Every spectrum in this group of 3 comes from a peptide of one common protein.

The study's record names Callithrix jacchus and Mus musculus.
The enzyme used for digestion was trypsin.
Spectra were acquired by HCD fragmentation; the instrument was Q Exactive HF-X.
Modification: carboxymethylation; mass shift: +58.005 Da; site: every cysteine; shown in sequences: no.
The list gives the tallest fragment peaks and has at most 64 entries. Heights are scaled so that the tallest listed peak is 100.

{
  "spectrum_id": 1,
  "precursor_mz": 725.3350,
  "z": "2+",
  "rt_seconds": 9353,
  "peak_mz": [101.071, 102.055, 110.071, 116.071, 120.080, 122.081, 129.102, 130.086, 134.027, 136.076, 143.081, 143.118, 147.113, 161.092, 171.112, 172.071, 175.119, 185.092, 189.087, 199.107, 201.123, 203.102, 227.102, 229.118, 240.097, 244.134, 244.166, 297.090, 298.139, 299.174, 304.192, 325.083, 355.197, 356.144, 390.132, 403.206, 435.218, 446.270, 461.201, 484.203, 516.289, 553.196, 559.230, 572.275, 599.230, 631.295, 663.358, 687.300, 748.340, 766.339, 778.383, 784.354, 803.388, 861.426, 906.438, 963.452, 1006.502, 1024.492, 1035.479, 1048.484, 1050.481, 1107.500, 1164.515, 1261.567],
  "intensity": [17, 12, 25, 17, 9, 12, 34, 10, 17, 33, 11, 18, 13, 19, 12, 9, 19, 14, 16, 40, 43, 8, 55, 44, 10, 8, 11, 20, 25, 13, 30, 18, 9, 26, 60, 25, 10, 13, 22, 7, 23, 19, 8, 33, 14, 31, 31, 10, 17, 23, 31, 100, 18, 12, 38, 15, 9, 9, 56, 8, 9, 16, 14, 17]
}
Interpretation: STPEEQDFINNR, secure, 99%
What each peak is:
- 175.119: y1 +R
- 403.206: y3 +NN
- 516.289: y4 +I
- 663.358: y5 +F
- 778.383: y6 +D
- 906.438: y7 +Q
- 1035.479: y8 +E
- 1164.515: y9 +E
- 1261.567: y10 +P
- 631.295: y10^2
- 189.087: b2 +ST
- 161.092: a2
- 356.144: internal-PEE
- 484.203: internal-PEEQ
- 599.230: internal-PEEQD
- 101.071: imm Q
- 102.055: imm E
- 120.080: imm F

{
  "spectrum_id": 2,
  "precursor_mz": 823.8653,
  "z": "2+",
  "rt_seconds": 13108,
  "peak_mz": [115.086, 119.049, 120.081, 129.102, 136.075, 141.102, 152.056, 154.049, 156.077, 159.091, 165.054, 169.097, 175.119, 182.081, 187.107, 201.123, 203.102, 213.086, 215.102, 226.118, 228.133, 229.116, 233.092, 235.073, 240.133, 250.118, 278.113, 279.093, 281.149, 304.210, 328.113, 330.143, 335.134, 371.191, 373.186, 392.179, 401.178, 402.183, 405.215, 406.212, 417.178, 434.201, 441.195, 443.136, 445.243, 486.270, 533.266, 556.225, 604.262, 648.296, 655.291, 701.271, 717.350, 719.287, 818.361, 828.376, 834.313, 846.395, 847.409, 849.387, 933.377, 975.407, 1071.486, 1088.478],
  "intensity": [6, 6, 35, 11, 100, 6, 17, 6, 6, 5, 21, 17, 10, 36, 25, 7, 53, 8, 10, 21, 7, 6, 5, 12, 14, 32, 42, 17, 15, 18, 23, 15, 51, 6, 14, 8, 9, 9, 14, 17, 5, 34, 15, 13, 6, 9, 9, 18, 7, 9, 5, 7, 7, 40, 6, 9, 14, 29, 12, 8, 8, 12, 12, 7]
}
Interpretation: NYGVVDPDDLYDVY, secure, 99%
What each peak is:
- 182.081: y1 +Y
- 281.149: y2 +V
- 278.113: b2 +NY
- 335.134: b3 +G
- 434.201: b4 +V
- 533.266: b5 +V
- 648.296: b6 +D
- 975.407: b9 +PDD
- 1088.478: b10 +L
- 417.178: b4-NH3
- 250.118: a2
- 328.113: internal-DPD
- 371.191: internal-GVVD
- 392.179: internal-DLY
- 441.195: internal-PDDL
- 443.136: internal-DPDD
- 604.262: internal-PDDLY
- 719.287: internal-PDDLYD
- 136.075: imm Y

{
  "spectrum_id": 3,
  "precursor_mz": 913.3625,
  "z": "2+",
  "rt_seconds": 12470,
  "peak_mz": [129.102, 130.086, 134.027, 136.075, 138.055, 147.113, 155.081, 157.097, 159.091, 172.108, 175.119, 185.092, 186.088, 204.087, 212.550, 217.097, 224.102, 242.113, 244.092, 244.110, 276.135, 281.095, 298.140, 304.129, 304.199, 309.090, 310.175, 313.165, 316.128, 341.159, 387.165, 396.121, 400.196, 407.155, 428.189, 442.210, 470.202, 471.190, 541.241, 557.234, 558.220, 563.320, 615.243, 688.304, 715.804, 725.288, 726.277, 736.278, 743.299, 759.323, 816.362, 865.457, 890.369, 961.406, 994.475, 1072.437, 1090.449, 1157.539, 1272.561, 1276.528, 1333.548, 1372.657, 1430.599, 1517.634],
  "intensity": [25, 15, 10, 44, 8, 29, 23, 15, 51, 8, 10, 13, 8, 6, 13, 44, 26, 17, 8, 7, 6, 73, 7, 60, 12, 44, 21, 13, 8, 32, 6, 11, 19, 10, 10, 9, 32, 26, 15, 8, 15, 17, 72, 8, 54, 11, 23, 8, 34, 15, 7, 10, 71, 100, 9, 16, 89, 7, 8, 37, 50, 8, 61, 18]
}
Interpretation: FCSPGWEAFQGSCYK, secure, 99%
What each peak is:
- 147.113: y1 +K
- 310.175: y2 +Y
- 471.190: y3 +C
- 558.220: y4 +S
- 615.243: y5 +G
- 743.299: y6 +Q
- 890.369: y7 +F
- 961.406: y8 +A
- 1090.449: y9 +E
- 1276.528: y10 +W
- 1333.548: y11 +G
- 1430.599: y12 +P
- 715.804: y12^2
- 1517.634: y13 +S
- 759.323: y13^2
- 309.090: b2 +FC
- 396.121: b3 +S
- 736.278: b6 +PGW
- 129.102: y1-H2O
- 130.086: y1-NH3
- 725.288: y6-H2O
- 726.277: y6-NH3
- 1072.437: y9-H2O
- 281.095: a2
- 155.081: internal-PG
- 157.097: internal-SP-CO
- 185.092: internal-SP
- 186.088: internal-QG
- 224.102: internal-SPG-H2O
- 242.113: internal-SPG
- 244.110: internal-GW
- 276.135: internal-FQ
- 316.128: internal-WE
- 341.159: internal-PGW
- 387.165: internal-WEA
- 428.189: internal-SPGW
- 470.202: internal-PGWE
- 541.241: internal-PGWEA
- 688.304: internal-PGWEAF
- 136.075: imm Y
- 159.091: imm W

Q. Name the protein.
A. Brevican core protein (BCAN, U3DP31, Callithrix jacchus).

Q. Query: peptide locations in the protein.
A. NYGVVDPDDLYDVY (236-249), FCSPGWEAFQGSCYK (684-698), STPEEQDFINNR (724-735).

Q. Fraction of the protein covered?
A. The sequence coverage is 41 of 908 residues, equal to 5%.